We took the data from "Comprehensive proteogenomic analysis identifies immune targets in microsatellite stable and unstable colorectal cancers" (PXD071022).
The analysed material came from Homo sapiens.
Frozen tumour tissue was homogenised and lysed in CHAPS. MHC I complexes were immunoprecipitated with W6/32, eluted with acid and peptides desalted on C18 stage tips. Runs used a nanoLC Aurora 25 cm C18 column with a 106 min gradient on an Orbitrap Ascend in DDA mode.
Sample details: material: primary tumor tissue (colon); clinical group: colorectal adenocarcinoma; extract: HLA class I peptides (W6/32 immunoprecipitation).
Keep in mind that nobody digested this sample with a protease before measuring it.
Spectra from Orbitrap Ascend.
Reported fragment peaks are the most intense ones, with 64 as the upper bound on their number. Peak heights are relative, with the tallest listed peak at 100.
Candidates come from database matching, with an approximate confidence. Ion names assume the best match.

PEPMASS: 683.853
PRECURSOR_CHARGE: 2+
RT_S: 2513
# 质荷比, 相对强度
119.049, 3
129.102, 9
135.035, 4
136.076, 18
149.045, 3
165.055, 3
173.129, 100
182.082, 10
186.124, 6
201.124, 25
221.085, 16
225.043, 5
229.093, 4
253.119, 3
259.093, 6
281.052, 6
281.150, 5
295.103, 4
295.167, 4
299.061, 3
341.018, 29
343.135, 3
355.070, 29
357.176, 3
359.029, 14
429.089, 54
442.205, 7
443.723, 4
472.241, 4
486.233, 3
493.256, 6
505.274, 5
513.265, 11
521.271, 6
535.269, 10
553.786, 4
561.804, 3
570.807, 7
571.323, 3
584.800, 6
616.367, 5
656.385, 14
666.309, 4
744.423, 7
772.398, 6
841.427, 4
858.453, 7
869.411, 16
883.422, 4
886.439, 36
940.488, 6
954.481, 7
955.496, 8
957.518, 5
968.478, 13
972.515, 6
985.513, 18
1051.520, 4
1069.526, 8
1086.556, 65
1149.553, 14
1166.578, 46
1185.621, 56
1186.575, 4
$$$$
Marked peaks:
- 182.082: y(1) +Y
- 281.150: y(2) +V
- 1166.578: y(10)
- 201.124: b(2) +TV
- 616.367: b(6)
- 744.423: b(7) +Q
- 972.515: b(9) +NN
- 1086.556: b(10) +N
- 1185.621: b(11) +V
- 1149.553: y(10)-NH3
- 357.176: b(4)-H2O
- 1069.526: b(10)-NH3
- 535.269: b(10)-NH3++
- 584.800: b(11)-NH3++
- 173.129: a(2)
- 229.093: NN internal
- 343.135: NNN internal
- 442.205: NNNV internal
- 136.076: immonium Y
Rank 1: TVSSKLQNNNVY
Match confidence: 0.99
Calculated mass: 1365.6888 Da
Precursor neutral mass: 1365.691 Da
Order taken from the database: T1-V2, S3-L6